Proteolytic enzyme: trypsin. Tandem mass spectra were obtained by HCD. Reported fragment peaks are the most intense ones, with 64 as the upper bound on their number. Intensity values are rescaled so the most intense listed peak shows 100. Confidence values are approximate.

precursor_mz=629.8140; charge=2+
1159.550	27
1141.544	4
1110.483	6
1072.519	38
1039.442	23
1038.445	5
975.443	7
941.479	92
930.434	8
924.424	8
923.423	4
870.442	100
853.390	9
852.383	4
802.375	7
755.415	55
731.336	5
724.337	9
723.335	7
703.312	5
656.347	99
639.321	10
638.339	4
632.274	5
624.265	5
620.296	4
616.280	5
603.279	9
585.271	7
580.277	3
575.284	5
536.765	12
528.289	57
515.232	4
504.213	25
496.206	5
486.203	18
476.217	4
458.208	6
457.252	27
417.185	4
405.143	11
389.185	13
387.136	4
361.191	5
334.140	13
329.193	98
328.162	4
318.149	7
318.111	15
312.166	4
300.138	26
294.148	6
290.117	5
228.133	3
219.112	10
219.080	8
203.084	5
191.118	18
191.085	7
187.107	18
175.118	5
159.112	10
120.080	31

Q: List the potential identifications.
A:
- VSMADVQAQPGR (0.99)

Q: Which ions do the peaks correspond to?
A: a(2) at 159.112; y(1) at 175.118; b(2) at 187.107; internal SM-CO at 191.085; internal MA at 203.084; internal SM at 219.080; internal VQ at 228.133; internal SMA at 290.117; b(3)-H2O at 300.138; y(3)-NH3 at 312.166; internal MAD at 318.111; b(3) at 318.149; internal QAQ at 328.162; y(3) at 329.193; a(4) at 361.191; b(4) at 389.185; internal SMAD at 405.143; y(4) at 457.252; a(5) at 476.217; b(5)-H2O at 486.203; b(5) at 504.213; y(5) at 528.289; y(10)^2 at 536.765; a(6) at 575.284; y(11)^2 at 580.277; b(6)-H2O at 585.271; b(6) at 603.279; y(6)-NH3 at 639.321; y(6) at 656.347; b(7) at 731.336; y(7) at 755.415; b(8) at 802.375; y(8) at 870.442; b(9) at 930.434; y(9) at 941.479; y(10) at 1072.519; y(11)-H2O at 1141.544; y(11) at 1159.550
Apparently also in the isolation window: FADAEVQSDM(ox)K, 2+, precursor 628.78. Ions: b(2) at 219.112; y(2) at 294.148; b(3) at 334.140; y(4) at 496.206; y(5) at 624.265; y(6) at 723.335; y(9) at 1038.445